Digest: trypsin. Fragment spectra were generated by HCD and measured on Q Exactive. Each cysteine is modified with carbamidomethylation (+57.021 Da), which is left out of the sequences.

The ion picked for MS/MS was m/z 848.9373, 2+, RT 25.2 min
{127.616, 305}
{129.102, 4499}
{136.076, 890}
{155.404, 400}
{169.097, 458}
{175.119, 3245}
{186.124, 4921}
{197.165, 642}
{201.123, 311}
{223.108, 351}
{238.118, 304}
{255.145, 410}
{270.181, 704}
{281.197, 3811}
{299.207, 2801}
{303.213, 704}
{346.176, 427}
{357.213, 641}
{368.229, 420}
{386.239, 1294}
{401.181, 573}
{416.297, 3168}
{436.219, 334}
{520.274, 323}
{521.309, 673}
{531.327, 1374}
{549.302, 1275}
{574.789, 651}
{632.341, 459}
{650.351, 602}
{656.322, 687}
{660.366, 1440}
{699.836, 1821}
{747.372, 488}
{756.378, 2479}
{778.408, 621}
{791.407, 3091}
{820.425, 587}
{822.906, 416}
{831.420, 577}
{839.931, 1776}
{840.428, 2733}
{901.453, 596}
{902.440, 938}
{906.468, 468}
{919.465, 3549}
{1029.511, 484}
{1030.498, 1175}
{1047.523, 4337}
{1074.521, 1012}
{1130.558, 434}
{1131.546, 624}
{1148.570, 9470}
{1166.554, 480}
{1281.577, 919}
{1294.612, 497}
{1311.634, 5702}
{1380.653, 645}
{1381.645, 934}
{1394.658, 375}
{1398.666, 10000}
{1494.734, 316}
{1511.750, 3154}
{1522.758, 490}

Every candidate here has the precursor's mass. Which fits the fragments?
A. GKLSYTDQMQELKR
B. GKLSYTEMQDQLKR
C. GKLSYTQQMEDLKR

Answer: C, GKLSYTQQMEDLKR. Series b and y, matched ions: 21 for A, 21 for B and 28 for C.

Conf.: secure
Interpreted peaks: 1398.67 -> y11, 1148.57 -> y9, 1311.63 -> y10, 186.12 -> b2, 1047.52 -> y8, 281.20 -> b3-18, 919.47 -> y7, 175.12 -> y1, 416.30 -> y3, 1511.75 -> y12, 791.41 -> y6, 299.21 -> b3, 840.43 -> parent-17^2, 756.38 -> y12^2, 699.84 -> y11^2, 839.93 -> parent-18^2, 660.37 -> y5, 531.33 -> y4, 386.24 -> b4, 549.30 -> b5, 1030.50 -> y8-17, 902.44 -> y7-17, 1381.65 -> y11-17, 1281.58 -> b11, 136.08 -> imm(Y), 303.21 -> y2, 656.32 -> y10^2, 521.31 -> a5, 574.79 -> y9^2, 1380.65 -> y11-18, 357.21 -> internal-DLK, 1131.55 -> y9-17, 778.41 -> b7, 650.35 -> b6, 901.45 -> y7-18, 820.43 -> y13^2, 1294.61 -> y10-17, 1522.76 -> b13, 747.37 -> y12-18^2, 1029.51 -> y8-18, 1166.55 -> b10, 906.47 -> b8, 632.34 -> b6-18, 169.10 -> b2-17, 1130.56 -> y9-18, 368.23 -> b4-18, 1394.66 -> b12, 1494.73 -> y12-17, 201.12 -> internal-LS